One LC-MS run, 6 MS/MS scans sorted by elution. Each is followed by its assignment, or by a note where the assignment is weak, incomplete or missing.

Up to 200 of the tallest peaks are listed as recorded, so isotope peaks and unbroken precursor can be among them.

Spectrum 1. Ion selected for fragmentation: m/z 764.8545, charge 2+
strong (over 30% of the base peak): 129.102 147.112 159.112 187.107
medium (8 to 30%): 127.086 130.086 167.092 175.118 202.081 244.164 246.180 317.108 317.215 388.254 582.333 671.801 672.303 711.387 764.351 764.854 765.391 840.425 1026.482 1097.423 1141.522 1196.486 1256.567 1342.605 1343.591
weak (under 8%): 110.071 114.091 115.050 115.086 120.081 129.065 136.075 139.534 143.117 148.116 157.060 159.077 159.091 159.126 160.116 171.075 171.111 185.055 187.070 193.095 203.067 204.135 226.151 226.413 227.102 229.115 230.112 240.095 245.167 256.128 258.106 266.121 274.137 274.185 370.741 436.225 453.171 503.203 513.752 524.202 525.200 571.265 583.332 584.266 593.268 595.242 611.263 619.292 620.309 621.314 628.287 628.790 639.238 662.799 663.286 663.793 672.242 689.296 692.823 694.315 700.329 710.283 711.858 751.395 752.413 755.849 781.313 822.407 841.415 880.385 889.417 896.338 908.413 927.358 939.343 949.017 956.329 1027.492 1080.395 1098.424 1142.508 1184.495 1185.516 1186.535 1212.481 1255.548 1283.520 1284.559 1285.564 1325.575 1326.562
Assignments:
147.11  y1
246.18  y2
317.22  y3
388.25  y4
582.33  y5
840.43  y7
1026.48  y8
513.75  y8 2+
1141.52  y9
571.27  y9 2+
1255.55  y10
628.29  y10 2+
1342.61  y11
671.80  y11 2+
187.11  b2
274.14  b3
503.20  b5
689.30  b6
1212.48  b10
1283.52  b11
129.10  y1-H2O
130.09  y1-NH3
822.41  y7-H2O
1325.58  y11-NH3
662.80  y11-H2O 2+
663.29  y11-NH3 2+
256.13  b3-H2O
159.11  a2
1184.50  a10
755.85  prec-H2O 2+
764.85  prec 2+
143.12  internal AV-CO
171.11  internal AV
202.08  internal SN
266.12  internal H(cam)A
317.11  internal SND
436.23  internal H(cam)AAV
453.17  internal EEH(cam)
110.07  immonium H
159.09  immonium W
148.12  y1 isotope
160.12  a2 isotope
583.33  y5 isotope
628.79  y10 2+ isotope
663.79  y11-NH3 2+ isotope
672.30  y11 2+ isotope
1027.49  y8 isotope
Top hit: SVSNDWEEH(cam)AAVK, probability 0.75; or another sequence or form, probability 0.25
Observed mass: 1527.694 Da

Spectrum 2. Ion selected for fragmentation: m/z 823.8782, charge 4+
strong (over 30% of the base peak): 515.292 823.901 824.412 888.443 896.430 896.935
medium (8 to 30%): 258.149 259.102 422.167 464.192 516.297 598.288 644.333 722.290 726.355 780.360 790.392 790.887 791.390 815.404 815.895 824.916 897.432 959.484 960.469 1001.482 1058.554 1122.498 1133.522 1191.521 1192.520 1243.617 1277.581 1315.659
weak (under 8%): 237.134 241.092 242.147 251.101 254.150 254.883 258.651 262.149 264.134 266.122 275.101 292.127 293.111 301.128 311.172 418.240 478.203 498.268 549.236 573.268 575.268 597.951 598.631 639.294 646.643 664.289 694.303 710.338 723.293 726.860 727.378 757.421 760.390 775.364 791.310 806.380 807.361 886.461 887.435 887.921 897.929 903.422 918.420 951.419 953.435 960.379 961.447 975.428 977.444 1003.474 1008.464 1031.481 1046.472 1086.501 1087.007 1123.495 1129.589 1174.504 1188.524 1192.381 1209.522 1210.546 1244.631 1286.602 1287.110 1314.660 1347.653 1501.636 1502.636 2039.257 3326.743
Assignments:
262.15  y2
418.24  y4
515.29  y5
258.15  y5 2+
644.33  y6
757.42  y7
886.46  y8
1001.48  y9
1129.59  y10
1243.62  y11
1314.66  y12
726.36  y13 2+
790.39  y15 2+
896.43  y17 2+
597.95  y17 3+
903.42  y25 3+
259.10  b2
422.17  b3
722.29  b5
918.42  b7
975.43  b8
1122.50  b9
1209.52  b10
1501.64  b12
498.27  y5-NH3
887.44  y17-H2O 2+
887.92  y17-NH3 2+
1277.58  y24-NH3 2+
241.09  b2-H2O
1191.52  b10-H2O
251.10  internal SY
254.15  internal PVG
266.12  internal GAH
275.10  internal YE-H2O
292.13  internal GFS
293.11  internal YE
301.13  internal YH
464.19  internal YYH
478.20  internal PDGAH
549.24  internal PDGAHA
258.65  y5 2+ isotope
516.30  y5 isotope
723.29  b5 isotope
726.86  y13 2+ isotope
790.89  y15 2+ isotope
791.39  y15 2+ 2nd isotope
896.94  y17 2+ isotope
897.43  y17 2+ 2nd isotope
897.93  y17 2+ 3rd isotope
1123.50  b9 isotope
1192.52  b10-H2O isotope
1502.64  b12 isotope
Top hit: (cam)-SNYYHPVGFSYEPDGAHANKDELEPGVSR, probability 0.75; or another sequence or form, probability 0.25
Observed mass: 3291.484 Da

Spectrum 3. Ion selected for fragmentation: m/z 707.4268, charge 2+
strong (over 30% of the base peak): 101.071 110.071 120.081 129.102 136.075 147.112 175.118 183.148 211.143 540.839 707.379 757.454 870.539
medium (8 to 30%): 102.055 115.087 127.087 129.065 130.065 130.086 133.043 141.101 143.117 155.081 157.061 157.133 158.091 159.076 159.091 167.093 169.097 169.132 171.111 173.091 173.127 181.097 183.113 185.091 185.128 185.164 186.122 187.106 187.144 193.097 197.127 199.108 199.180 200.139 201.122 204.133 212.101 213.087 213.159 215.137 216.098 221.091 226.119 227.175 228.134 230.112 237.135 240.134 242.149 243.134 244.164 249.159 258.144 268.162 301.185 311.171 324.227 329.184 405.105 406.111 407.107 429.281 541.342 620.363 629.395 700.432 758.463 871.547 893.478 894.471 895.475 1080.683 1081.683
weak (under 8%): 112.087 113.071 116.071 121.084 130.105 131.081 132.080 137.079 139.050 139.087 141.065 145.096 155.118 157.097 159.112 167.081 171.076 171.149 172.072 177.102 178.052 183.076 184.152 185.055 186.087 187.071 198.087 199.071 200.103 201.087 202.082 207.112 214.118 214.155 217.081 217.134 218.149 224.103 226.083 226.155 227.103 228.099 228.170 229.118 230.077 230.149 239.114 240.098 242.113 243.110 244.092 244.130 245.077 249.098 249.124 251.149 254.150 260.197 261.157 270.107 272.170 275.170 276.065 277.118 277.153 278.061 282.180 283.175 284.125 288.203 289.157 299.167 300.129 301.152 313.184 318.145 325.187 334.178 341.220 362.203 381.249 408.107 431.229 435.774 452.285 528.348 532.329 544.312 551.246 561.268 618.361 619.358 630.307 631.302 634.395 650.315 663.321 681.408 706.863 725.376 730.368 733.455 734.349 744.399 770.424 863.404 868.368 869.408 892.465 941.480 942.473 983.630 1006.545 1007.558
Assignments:
147.11  y1
244.16  y2
429.28  y3
528.35  y4
629.40  y5
700.43  y6
757.45  y7
870.54  y8
435.77  y8 2+
983.63  y9
1080.68  y10
540.84  y10 2+
221.09  b2
334.18  b3
431.23  b4
544.31  b5
129.10  y1-H2O
130.09  y1-NH3
226.16  y2-H2O
532.33  y10-NH3 2+
193.10  a2
212.10  internal GAT-H2O
230.11  internal GAT
242.15  internal LGA
324.23  internal IPL
381.25  internal GIPL
452.29  internal PLLGA
136.08  immonium Y
130.11  y1-H2O isotope
137.08  immonium Y isotope
541.34  y10 2+ isotope
758.46  y7 isotope
871.55  y8 isotope
1081.68  y10 isotope
Top hit: YGIPLLGATVK(cam)PK, probability 0.75; or another sequence or form, probability 0.25
Observed mass: 1412.839 Da

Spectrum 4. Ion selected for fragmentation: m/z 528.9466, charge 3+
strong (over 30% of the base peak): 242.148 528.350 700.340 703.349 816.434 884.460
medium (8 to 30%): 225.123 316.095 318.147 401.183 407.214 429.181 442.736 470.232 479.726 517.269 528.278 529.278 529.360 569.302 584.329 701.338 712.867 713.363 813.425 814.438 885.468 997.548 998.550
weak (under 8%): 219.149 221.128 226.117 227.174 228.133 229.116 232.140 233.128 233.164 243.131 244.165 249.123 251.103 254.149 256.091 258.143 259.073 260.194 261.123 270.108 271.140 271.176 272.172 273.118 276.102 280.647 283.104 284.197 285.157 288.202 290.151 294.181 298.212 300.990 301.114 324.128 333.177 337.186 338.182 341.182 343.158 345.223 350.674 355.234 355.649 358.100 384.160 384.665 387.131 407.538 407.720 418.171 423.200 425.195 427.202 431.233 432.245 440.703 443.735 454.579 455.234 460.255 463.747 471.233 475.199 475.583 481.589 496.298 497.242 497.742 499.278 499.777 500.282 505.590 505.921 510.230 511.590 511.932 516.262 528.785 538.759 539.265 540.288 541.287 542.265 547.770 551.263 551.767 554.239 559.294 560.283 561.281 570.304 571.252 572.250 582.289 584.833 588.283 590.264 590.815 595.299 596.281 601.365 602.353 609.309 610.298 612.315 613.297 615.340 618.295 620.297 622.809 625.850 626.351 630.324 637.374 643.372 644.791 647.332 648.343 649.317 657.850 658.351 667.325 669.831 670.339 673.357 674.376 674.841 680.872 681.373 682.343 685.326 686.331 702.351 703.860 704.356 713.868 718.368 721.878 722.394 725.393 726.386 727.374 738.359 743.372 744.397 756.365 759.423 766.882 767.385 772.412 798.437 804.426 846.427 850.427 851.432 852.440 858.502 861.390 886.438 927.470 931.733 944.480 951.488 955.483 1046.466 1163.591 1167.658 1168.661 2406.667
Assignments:
470.23  y3
569.30  y4
285.16  y4 2+
700.34  y5
350.67  y5 2+
813.43  y6
407.21  y6 2+
884.46  y7
442.74  y7 2+
997.55  y8
499.28  y8 2+
1167.66  y10
584.33  y10 2+
657.85  y11 2+
721.88  y12 2+
481.59  y12 3+
271.14  b3
418.17  b4
475.20  b5
588.28  b6
772.41  b8
258.14  y2-H2O
682.34  y5-H2O
625.85  y11-CH4SO 2+
712.87  y12-H2O 2+
713.36  y12-NH3 2+
571.25  b6-NH3
560.28  a6
284.20  internal GIL
298.21  internal ILA
318.15  internal M(ox)GI
355.23  internal GILA
423.20  internal VH(cam)E
425.20  internal MVH(cam)
431.23  internal M(ox)GIL
554.24  internal MVH(cam)E
407.72  y6 2+ isotope
471.23  y3 isotope
499.78  y8 2+ isotope
500.28  y8 2+ 2nd isotope
570.30  y4 isotope
572.25  b6-NH3 isotope
584.83  y10 2+ isotope
626.35  y11-CH4SO 2+ isotope
658.35  y11 2+ isotope
701.34  y5 isotope
713.87  y12-NH3 2+ isotope
885.47  y7 isotope
998.55  y8 isotope
1168.66  y10 isotope
Top hit: AAQM(ox)GILALMVH(cam)EK, probability 0.70; or another sequence or form, probability 0.30
Observed mass: 1583.818 Da

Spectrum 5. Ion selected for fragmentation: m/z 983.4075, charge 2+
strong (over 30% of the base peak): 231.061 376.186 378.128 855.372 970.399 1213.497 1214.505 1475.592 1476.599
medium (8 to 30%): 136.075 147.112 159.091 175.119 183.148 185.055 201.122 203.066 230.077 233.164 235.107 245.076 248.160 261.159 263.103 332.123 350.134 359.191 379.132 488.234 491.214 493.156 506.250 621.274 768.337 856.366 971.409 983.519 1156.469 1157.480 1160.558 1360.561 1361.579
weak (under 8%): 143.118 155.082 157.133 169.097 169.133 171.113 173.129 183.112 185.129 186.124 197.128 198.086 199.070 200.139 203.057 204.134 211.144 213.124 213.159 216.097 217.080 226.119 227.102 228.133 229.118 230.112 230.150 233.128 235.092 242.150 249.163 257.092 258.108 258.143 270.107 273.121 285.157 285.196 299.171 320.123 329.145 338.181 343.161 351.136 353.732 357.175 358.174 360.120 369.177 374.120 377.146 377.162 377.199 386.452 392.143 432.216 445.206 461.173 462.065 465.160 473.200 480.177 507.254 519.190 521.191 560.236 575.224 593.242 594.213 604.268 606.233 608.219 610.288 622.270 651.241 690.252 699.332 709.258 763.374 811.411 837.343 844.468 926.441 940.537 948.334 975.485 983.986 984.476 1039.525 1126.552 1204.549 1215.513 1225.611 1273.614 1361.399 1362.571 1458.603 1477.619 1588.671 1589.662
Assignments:
147.11  y1
248.16  y2
377.20  y3
506.25  y4
621.27  y5
768.34  y6
855.37  y7
970.40  y8
1156.47  y9
1213.50  y10
1360.56  y11
1475.59  y12
1588.67  y13
231.06  b2
378.13  b3
491.21  b4
606.23  b5
230.15  y2-H2O
359.19  y3-H2O
488.23  y4-H2O
360.12  b3-H2O
473.20  b4-H2O
203.07  a2
350.13  a3
201.12  internal ID-CO
217.08  internal DE-CO
229.12  internal ID
233.16  internal FI-CO
235.11  internal SF
245.08  internal DE
261.16  internal FI
263.10  internal DF
320.12  internal DFG
374.12  internal DEE
376.19  internal DFI
392.14  internal FDE
465.16  internal DSFD
159.09  immonium W
249.16  y2 isotope
351.14  a3 isotope
379.13  b3 isotope
507.25  y4 isotope
971.41  y8 isotope
1157.48  y9 isotope
1214.51  y10 isotope
1215.51  y10 2nd isotope
1476.60  y12 isotope
1589.66  y13 isotope
Top hit: N(deam)DFIDFGWDSFDEETK, probability 0.98
Molecular formula: C89H116N18O33
Explained intensity: 67%
Bonds covered: 14 of 15
Observed mass: 1964.800 Da
Order not fixed by the main ion series: N1-D2

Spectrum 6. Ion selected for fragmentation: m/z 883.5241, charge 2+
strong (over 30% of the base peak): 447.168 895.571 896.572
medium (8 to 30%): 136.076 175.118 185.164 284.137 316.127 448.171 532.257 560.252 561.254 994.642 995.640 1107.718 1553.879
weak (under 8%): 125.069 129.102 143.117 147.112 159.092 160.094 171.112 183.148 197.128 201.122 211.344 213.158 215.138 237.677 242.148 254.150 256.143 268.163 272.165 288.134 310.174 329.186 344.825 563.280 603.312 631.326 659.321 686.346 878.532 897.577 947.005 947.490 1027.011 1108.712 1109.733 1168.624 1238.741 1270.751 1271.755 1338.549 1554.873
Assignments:
175.12  y1
895.57  y8
994.64  y9
1107.72  y10
1270.75  y11
1553.88  y13
213.16  b2
659.32  b5
185.16  a2
631.33  a5
197.13  internal VP
242.15  internal IQ
256.14  internal PW-CO
284.14  internal PW
447.17  internal PWM(diox)
560.25  internal PWM(diox)I
159.09  immonium W
448.17  internal PWM(diox) isotope
561.25  internal PWM(diox)I isotope
896.57  y8 isotope
897.58  y8 2nd isotope
995.64  y9 isotope
1108.71  y10 isotope
1271.76  y11 isotope
1554.87  y13 isotope
Top hit: IVPWM(diox)IVPLIQGVLR, probability 0.35; or another sequence or form, probability 0.65
Observed mass: 1765.034 Da

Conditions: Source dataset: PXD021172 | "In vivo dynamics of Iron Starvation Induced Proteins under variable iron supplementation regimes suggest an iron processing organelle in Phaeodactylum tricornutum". The sample was sourced from Phaeodactylum tricornutum. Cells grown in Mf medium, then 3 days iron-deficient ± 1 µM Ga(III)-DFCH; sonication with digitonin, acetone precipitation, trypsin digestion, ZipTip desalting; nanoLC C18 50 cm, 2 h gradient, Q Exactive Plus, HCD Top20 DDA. Conditions of this sample: material: cells. The proteins underwent trypsin digestion. The instrument in this experiment was Q Exactive Plus.